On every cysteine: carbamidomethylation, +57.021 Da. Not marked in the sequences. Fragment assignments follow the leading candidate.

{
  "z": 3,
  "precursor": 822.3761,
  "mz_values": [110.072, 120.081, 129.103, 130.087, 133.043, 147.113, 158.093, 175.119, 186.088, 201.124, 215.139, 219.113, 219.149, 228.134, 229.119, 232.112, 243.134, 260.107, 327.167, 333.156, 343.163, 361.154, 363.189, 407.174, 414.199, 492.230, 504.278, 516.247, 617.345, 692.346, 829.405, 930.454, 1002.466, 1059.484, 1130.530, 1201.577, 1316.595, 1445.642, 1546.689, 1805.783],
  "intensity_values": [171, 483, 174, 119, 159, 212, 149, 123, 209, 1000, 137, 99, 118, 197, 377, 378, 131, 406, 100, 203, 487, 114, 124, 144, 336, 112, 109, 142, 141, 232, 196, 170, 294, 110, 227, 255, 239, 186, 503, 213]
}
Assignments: y1 147.113; y3 363.189; y4 492.230; y6 692.346; y7 829.405; y8 930.454; y10 1130.530; y11 1201.577; y12 1316.595; y13 1445.642; y14 1546.689; y16 1805.783; b2 229.119; b3 343.163; b4 414.199; y1-H2O 129.103; y1-NH3 130.087; b9-H2O 1002.466; a2 201.124; int(NA-CO) 158.093; int(NA) 186.088; int(IE-CO) 215.139; int(AF) 219.113; int(LN) 228.134; int(VC-CO) 232.112; int(IE) 243.134; int(VC) 260.107; int(NAF) 333.156; int(CVT) 361.154; int(FVC) 407.174; imm H 110.072; imm F 120.081; imm C(cam) 133.043
Sequence: DLNAFVCVTEDAAETHSIESEK
Estimated confidence: 99%
PTMs: only the fixed ones
Formula: C103H161N27O41S
Error: +0.0 ppm
Share of listed intensity explained: 91%
Backbone bonds with an ion: 15 of 21
Neutral mass: 2464.106 Da

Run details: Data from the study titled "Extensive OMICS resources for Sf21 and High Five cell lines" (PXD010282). The study's record names Spodoptera frugiperda and Trichoplusia ni. Sample details: strain: Sf21; material: cells; extract: tryptic peptides, high pH reversed-phase prefractionated; method: MaxQuant Andromeda peak list, HCD FTMS. Proteins were digested with trypsin. Fragment peaks have been charge-reduced to 1+ wherever their charge could be determined.